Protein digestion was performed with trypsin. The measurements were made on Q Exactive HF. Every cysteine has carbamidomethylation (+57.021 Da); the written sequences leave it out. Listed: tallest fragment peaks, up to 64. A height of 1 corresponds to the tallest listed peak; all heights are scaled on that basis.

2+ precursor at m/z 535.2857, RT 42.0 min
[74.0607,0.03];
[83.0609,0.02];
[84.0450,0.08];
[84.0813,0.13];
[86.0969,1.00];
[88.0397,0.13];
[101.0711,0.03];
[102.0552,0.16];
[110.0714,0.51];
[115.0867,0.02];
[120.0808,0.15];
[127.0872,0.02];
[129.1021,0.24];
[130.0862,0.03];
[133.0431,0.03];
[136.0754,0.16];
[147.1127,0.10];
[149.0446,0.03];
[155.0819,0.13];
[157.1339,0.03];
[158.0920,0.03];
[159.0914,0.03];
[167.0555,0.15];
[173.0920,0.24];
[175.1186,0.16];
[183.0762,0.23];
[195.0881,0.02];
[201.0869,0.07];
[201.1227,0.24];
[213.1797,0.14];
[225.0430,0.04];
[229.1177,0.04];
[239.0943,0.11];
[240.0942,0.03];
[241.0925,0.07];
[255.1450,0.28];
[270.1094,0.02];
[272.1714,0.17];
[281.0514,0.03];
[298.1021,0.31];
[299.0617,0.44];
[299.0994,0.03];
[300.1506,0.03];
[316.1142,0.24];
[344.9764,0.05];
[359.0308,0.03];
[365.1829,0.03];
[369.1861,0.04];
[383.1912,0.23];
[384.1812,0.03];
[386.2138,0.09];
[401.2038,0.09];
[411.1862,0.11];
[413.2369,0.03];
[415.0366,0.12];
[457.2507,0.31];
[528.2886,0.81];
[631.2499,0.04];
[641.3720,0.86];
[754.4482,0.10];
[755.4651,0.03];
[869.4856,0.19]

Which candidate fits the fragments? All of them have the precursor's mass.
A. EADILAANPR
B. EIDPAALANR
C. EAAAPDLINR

Final answer: A, EADILAANPR. The number of matched b and y ions is 9 for A, 1 for B and 3 for C.

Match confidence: firm
Assigned peaks: y1+ +R (175.1186) | y2+ +P (272.1714) | y3+ +N (386.2138) | y4+ +A (457.2507) | y5+ +A (528.2886) | y6+ +L (641.3720) | y8+ +DI (869.4856) | b2+ +EA (201.0869) | b3+ +D (316.1142) | y1-NH3+ (158.0920) | y2-NH3+ (255.1450) | y3-NH3+ (369.1861) | b2-H2O+ (183.0762) | b3-H2O+ (298.1021) | b4-H2O+ (411.1862) | a1+ (102.0552) | a2+ (173.0920) | int(DI-CO) (201.1227) | int(DI) (229.1177) | int(ADIL) (413.2369) | imm(E-H2O) (84.0450) | imm(L/I) (86.0969) | imm(D) (88.0397)